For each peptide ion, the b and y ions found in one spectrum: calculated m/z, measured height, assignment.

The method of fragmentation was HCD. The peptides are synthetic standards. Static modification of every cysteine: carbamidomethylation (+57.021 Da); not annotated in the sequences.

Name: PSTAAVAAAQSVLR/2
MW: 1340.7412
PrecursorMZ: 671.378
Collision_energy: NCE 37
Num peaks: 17
175.119 82 y1
185.092 46 b2
286.140 29 b3
288.203 9 y2
357.177 29 b4
428.214 21 b5
527.282 8 b6
598.320 6 b7
602.362 7 y5
673.399 21 y6
744.436 41 y7
815.473 100 y8
914.542 67 y9
985.579 43 y10
1056.616 33 y11
1157.664 22 y12
1244.696 25 y13

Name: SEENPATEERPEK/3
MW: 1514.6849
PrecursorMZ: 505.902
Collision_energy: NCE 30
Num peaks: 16
147.113 17 y1
187.108 3 y3^2+
217.082 36 b2
346.124 6 b3
444.725 5 y7^2+
460.167 4 b4
480.243 8 y8^2+
528.770 100 y9^2+
585.791 21 y10^2+
650.312 34 y11^2+
658.352 8 y5
714.834 5 y12^2+
787.394 6 y6
888.442 19 y7
959.479 7 y8
1056.532 8 y9

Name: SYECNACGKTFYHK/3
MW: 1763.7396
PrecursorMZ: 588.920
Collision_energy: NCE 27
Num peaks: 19
147.113 2 y1
251.103 18 b2
284.172 3 y2
380.145 3 b3
440.737 1 y7^2+
447.235 2 y3
520.753 3 y8^2+
556.271 3 y9^2+
594.303 2 y4
613.293 11 y10^2+
693.308 40 y11^2+
695.351 3 y5
757.829 100 y12^2+
809.824 1 b13^2+
839.361 6 y13^2+
880.468 3 y7
1040.498 4 y8
1111.535 2 y9
1225.578 2 y10

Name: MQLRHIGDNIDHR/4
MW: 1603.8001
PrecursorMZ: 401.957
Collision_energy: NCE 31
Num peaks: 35
156.593 9 y2^2+
175.119 29 y1
214.106 3 y3^2+
260.106 7 b2
270.648 2 y4^2+
312.178 100 y2
327.670 2 y5^2+
333.679 5 b5^2+
373.190 2 b3
385.183 2 y6^2+
390.221 5 b6^2+
411.546 1 y10^3+
413.694 6 y7^2+
418.732 3 b7^2+
427.205 32 y3
449.241 6 y11^3+
470.236 3 y8^2+
476.245 19 b8^2+
491.927 3 y12^3+
529.292 8 b4
533.267 29 b9^2+
538.765 1 y9^2+
540.289 5 y4
589.809 1 b10^2+
616.816 1 y10^2+
647.322 1 b11^2+
654.332 6 y5
666.350 15 b5
673.358 1 y11^2+
769.359 3 y6
779.435 2 b6
826.380 9 y7
939.464 1 y8
951.483 2 b8
1065.526 1 b9

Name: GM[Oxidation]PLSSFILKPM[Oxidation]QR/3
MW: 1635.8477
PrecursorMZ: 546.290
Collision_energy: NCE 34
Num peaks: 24
175.119 11 y1
205.064 47 b2
274.136 5 y4^2+
302.117 1 b3
303.178 4 y2
338.184 5 y5^2+
394.726 3 y6^2+
415.201 1 b4
450.213 2 y3
451.268 6 y7^2+
524.802 8 y8^2+
545.802 1 b10^2+
547.266 100 y4
568.318 15 y9^2+
611.834 72 y10^2+
668.376 30 y11^2+
675.361 44 y5
716.903 99 y12^2+
788.445 49 y6
901.529 21 y7
1048.597 9 y8
1135.629 7 y9
1222.661 14 y10
1335.745 1 y11

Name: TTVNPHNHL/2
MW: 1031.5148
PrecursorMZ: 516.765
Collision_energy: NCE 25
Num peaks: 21
132.102 1 y1
203.103 46 b2
260.635 2 y4^2+
269.161 5 y2
302.171 7 b3
309.161 7 y5^2+
366.183 16 y6^2+
383.204 11 y3
415.717 55 y7^2+
416.214 41 b4
451.217 17 b8^2+
466.241 19 y8^2+
513.267 1 b5
520.263 23 y4
617.315 100 y5
650.326 3 b6
731.358 46 y6
764.369 2 b7
830.427 47 y7
901.427 2 b8
931.474 2 y8

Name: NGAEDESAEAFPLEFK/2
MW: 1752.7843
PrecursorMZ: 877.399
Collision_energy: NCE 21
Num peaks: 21
147.113 11 y1
172.072 10 b2
243.109 25 b3
294.181 23 y2
372.151 17 b4
423.224 8 y3
487.178 15 b5
616.221 10 b6
633.361 100 y5
703.253 5 b7
780.429 34 y6
851.466 28 y7
903.333 8 b9
974.370 16 b10
980.509 29 y8
1051.546 25 y9
1121.438 21 b11
1138.578 34 y10
1267.620 13 y11
1382.647 18 y12
1511.690 15 y13

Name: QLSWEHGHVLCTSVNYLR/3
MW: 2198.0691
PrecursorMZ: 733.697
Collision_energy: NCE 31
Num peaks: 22
175.119 22 y1
242.150 14 b2
288.203 4 y2
329.182 4 b3
488.225 6 b8^2+
537.759 5 b9^2+
565.309 25 y4
664.378 16 y5
681.353 10 y11^2+
709.864 11 y12^2+
751.410 42 y6
778.394 32 y13^2+
842.915 15 y14^2+
852.457 66 y7
935.954 18 y15^2+
979.471 84 y16^2+
1012.488 100 y8
1036.013 12 y17^2+
1125.572 69 y9
1224.641 26 y10
1361.699 6 y11
1418.721 6 y12

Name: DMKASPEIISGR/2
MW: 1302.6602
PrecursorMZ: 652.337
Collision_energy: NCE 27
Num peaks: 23
175.119 2 y1
232.140 2 y2
247.075 5 b2
319.172 6 y3
375.170 10 b3
386.222 2 y7^2+
429.738 1 y8^2+
432.257 7 y4
446.207 39 b4
529.304 66 y10^2+
533.239 28 b5
545.341 6 y5
594.824 56 y11^2+
674.383 4 y6
759.334 1 b7
771.436 88 y7
858.468 82 y8
872.418 3 b8
929.505 100 y9
985.502 2 b9
1057.600 10 y10
1072.534 1 b10
1129.556 1 b11

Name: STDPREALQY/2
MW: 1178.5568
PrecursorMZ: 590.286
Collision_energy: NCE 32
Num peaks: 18
182.081 66 y1
189.087 30 b2
304.114 8 b3
310.140 15 y2
343.659 1 b6^2+
379.177 12 b7^2+
423.224 1 y3
435.719 6 b8^2+
438.732 1 y7^2+
499.749 3 b9^2+
557.268 4 b5
686.310 8 b6
757.348 60 b7
779.405 2 y6
870.432 100 b8
876.457 79 y7
991.484 8 y8
998.490 35 b9